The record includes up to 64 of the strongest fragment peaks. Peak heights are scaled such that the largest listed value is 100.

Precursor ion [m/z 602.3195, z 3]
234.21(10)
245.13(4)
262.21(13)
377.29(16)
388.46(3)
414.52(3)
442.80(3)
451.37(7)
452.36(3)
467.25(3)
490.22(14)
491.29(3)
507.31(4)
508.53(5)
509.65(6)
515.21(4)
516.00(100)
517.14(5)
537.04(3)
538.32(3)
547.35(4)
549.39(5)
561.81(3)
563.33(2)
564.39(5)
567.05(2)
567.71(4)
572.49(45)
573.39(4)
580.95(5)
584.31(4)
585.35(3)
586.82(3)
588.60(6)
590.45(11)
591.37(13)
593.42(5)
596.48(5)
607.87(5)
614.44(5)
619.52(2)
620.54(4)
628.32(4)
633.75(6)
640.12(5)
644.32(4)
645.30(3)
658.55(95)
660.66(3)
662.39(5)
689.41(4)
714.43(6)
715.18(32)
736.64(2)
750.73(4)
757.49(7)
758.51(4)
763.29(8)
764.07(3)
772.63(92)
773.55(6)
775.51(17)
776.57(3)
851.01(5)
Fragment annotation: [(451.37, "y1 +K(+304.21)"), (516.00, "y6 2+"), (572.49, "y7 2+ +I"), (607.87, "y8 2+ +A"), (658.55, "y9 2+ +T"), (715.18, "y10 2+ +L"), (772.63, "y11 2+ +D"), (262.21, "b2 +NF"), (377.29, "b3 +D"), (490.22, "b4 +L"), (591.37, "b5 +T"), (662.39, "b6 +A"), (775.51, "b7 +I"), (245.13, "b2-NH3"), (234.21, "a2"), (452.36, "y1 isotope"), (491.29, "b4 isotope"), (776.57, "b7 isotope")]
Ranked matches: {"NFDLTAIPC(+57.02)ANHK(+304.21)": 0.99}
Modifications: carbamidomethylation on C9 and a TMTpro tag on K13 | Formula: C73[13C]7H126N20[15N]2O23S | Monoisotopic mass: 1803.9262 Da | Explained intensity: 71% | Cleavages seen: 7 of 12 | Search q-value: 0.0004 | Organism: Homo sapiens | Neutral mass: 1803.937 Da

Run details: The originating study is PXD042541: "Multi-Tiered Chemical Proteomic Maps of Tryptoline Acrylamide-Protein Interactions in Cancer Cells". Source organism: Homo sapiens. Sample details: strain: Ramos; material: cells. Proteolysis was carried out with trypsin. Fragmentation technique: CID. Fragment m/z values are accurate only to about 0.5.